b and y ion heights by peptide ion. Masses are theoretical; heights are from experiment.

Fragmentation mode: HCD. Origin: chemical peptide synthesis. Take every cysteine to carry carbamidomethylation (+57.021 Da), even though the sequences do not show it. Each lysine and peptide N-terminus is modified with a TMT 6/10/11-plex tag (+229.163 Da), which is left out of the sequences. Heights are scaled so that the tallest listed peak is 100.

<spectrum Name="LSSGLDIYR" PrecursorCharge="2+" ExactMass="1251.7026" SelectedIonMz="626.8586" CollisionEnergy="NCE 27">
<mz>451.266 175.119 802.451 343.254</mz>
<intensity>100 50 50 25</intensity>
<assignment>"y3" "y1" "b6" "b1"</assignment>
</spectrum>

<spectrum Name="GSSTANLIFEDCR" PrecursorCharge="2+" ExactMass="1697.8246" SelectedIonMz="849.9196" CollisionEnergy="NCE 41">
<mz>335.150 747.383 175.119 860.468 633.341 562.303 461.256 287.192 374.224 450.177 726.288 973.552 839.372 1137.536 579.219 952.456 1066.499 1325.615 1412.647</mz>
<intensity>100 56 22 20 19 15 9 8 7 6 5 5 4 3 2 2 2 1 1</intensity>
<assignment>"y2" "b6" "y1" "b7" "b5" "b4" "b3" "b1" "b2" "y3" "y5" "b8" "y6" "y9" "y4" "y7" "y8" "y11" "y12"</assignment>
</spectrum>

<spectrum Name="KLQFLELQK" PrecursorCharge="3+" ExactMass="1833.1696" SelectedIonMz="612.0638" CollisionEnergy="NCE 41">
<mz>414.789 488.323 609.387 376.276 504.334 617.418 544.865 746.461 294.218 350.760 587.428 828.571 859.545 1006.613 1217.766 975.639 665.929 700.512 1088.723 1247.756 729.958 1134.672 1330.850 252.671 1458.908</mz>
<intensity>100 58 54 44 39 35 31 30 24 21 20 17 17 12 12 11 9 8 7 5 4 4 2 1 1</intensity>
<assignment>"b3++" "b4++" "b6++" "y1" "y2" "y3" "b5++" "y4" "b1++" "b2++" "b1" "b3" "y5" "y6" "b6" "b4" "b7++" "b2" "b5" "y8" "b8++" "y7" "b7" "y2++" "b8"</assignment>
</spectrum>

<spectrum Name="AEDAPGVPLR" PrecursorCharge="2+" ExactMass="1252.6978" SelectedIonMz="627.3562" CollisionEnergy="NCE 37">
<mz>709.436 545.277 770.388 175.119 869.457 616.314 638.398 385.256 430.250 301.207 824.462 953.505 271.176 541.346 713.367 484.324 966.509 288.203</mz>
<intensity>100 87 42 41 40 31 19 14 13 12 11 9 7 3 3 2 2 1</intensity>
<assignment>"y7" "b3" "b6" "y1" "b7" "b4" "y6" "y3" "b2" "b1" "y8" "y9" "y5++" "y5" "b5" "y4" "b8" "y2"</assignment>
</spectrum>

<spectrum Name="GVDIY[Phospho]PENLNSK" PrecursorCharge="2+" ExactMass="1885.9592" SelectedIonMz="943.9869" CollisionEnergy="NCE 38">
<mz>501.287 614.371 1030.573 857.401 463.308 376.276 287.192 386.260 577.351 804.478 690.435 1386.687 1083.496 1197.539 1273.603 933.520 1501.714 515.790 1424.666</mz>
<intensity>100 29 29 25 24 21 20 18 17 10 7 4 3 3 3 2 2 1 1</intensity>
<assignment>"b3" "b4" "y7" "b5" "y2" "y1" "b1" "b2" "y3" "y5" "y4" "y9" "b7" "b8" "y8" "y6" "y10" "y7++" "b10"</assignment>
</spectrum>

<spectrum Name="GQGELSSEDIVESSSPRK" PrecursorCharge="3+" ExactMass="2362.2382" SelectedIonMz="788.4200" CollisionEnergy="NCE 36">
<mz>1132.532 616.364 445.766 601.314 714.398 1019.568 801.430 1118.637 890.526 376.276 415.250 1245.616 825.431 881.973 287.192 975.005 673.878 1017.505 559.822 781.915 888.462 315.218 472.272 803.494 1231.721 1346.748 1473.727 510.288 629.430 738.399 994.492 1344.684 1649.854 402.250 1039.034 1562.822 358.734 946.494 1475.790 1762.938 1734.823</mz>
<intensity>100 58 54 51 38 34 28 28 27 24 21 20 19 18 16 16 13 13 10 10 10 9 9 9 9 9 9 8 8 7 7 7 7 6 6 6 4 4 4 2 1</intensity>
<assignment>"b9" "y9++" "y6++" "b4" "b5" "y7" "b6" "y8" "y6" "y1" "b2" "b10" "y13++" "y14++" "b1" "y16++" "y10++" "b8" "y8++" "y12++" "b7" "y3++" "b3" "y5" "y9" "y10" "b12" "y7++" "y3" "y11++" "b17++" "b11" "y13" "y5++" "y17++" "y12" "y4++" "y15++" "y11" "y14" "b15"</assignment>
</spectrum>

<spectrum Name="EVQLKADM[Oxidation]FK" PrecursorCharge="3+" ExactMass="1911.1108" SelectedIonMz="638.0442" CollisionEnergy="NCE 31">
<mz>621.877 528.845 670.380 359.213 564.363 777.460 458.281 586.340 727.926 376.276 523.344 663.896 695.394 699.424 856.444 768.928 785.406</mz>
<intensity>100 19 19 14 11 9 8 8 8 7 7 7 6 6 5 4 3</intensity>
<assignment>"b7++" "b5++" "y3" "b1" "b6++" "y9++" "b2" "b3" "y8++" "y1" "y2" "y7++" "b8++" "b4" "y5" "b9++" "y4"</assignment>
</spectrum>

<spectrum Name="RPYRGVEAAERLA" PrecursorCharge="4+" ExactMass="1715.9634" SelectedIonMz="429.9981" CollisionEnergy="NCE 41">
<mz>559.320 488.283 536.299 630.357 363.212 544.314 359.240 193.639 666.357 453.584 579.833 410.570 386.891 268.168 287.175 615.351 679.873 759.400 479.793 386.271 203.139 646.387 320.198 323.697 617.831 915.489 280.164</mz>
<intensity>100 78 67 59 55 46 33 30 30 27 27 23 22 20 17 17 17 17 13 10 8 8 7 6 6 5 4</intensity>
<assignment>"y5" "y4" "y10++" "y6" "b7+++" "b7++" "y3" "b1++" "y12++" "b10+++" "b8++" "b9+++" "b8+++" "b4+++" "b5+++" "b9++" "b10++" "y7" "b6++" "b1" "y2" "b3" "b6+++" "b3++" "y11++" "y9" "y5++"</assignment>
</spectrum>

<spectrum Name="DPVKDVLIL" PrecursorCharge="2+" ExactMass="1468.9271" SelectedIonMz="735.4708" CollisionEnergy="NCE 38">
<mz>507.305 613.381 556.839 345.197 669.924 1125.745 449.792 541.318 245.186 929.623 1013.603 1112.672 442.250 1225.756</mz>
<intensity>100 80 60 49 25 10 4 3 2 2 2 2 1 1</intensity>
<assignment>"b5++" "b7++" "b6++" "b1" "b8++" "y8" "b4++" "b3" "y2" "y6" "b5" "b6" "b2" "b7"</assignment>
</spectrum>

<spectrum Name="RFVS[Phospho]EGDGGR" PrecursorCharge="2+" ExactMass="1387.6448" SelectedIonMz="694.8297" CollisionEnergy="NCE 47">
<mz>289.162 175.119 386.271 461.210 632.408 232.140 533.340 404.189 590.253</mz>
<intensity>100 33 20 13 4 3 3 2 2</intensity>
<assignment>"y3" "y1" "b1" "y5" "b3" "y2" "b2" "y4" "y6"</assignment>
</spectrum>

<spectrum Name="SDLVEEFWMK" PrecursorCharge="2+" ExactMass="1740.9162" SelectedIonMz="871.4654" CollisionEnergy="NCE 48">
<mz>432.229 545.313 376.276 644.382 317.202 773.424 507.316 902.467 693.396 1049.535</mz>
<intensity>100 27 16 13 12 12 8 7 2 1</intensity>
<assignment>"b2" "b3" "y1" "b4" "b1" "b5" "y2" "b6" "y3" "b7"</assignment>
</spectrum>

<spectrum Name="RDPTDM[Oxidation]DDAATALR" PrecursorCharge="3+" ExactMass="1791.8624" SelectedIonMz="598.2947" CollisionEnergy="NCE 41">
<mz>407.716 251.153 602.362 175.119 717.389 531.325 832.416 460.288 501.298 596.261 193.639 359.240 814.426 350.203 631.780 667.298 386.271 288.203 699.399 538.748 299.679 717.822 753.341 961.461 979.451</mz>
<intensity>100 66 54 50 34 26 21 19 18 15 12 12 9 8 8 6 5 4 4 3 2 2 2 2 2</intensity>
<assignment>"b5++" "b2++" "y6" "y1" "y7" "y5" "y8" "y4" "b2" "b8++" "b1++" "y3" "b5" "b4++" "b9++" "b10++" "b1" "y2" "b4" "b7++" "b3++" "b11++" "b12++" "b6" "y9"</assignment>
</spectrum>

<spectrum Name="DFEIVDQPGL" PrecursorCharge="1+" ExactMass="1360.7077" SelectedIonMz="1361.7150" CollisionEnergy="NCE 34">
<mz>621.308 948.488 734.392 833.461 1076.546 345.197 492.266 286.176 1230.620 189.123 1173.599</mz>
<intensity>100 87 60 27 24 21 14 8 2 1 1</intensity>
<assignment>"b3" "b6" "b4" "b5" "b7" "b1" "b2" "y3" "b9" "y2" "b8"</assignment>
</spectrum>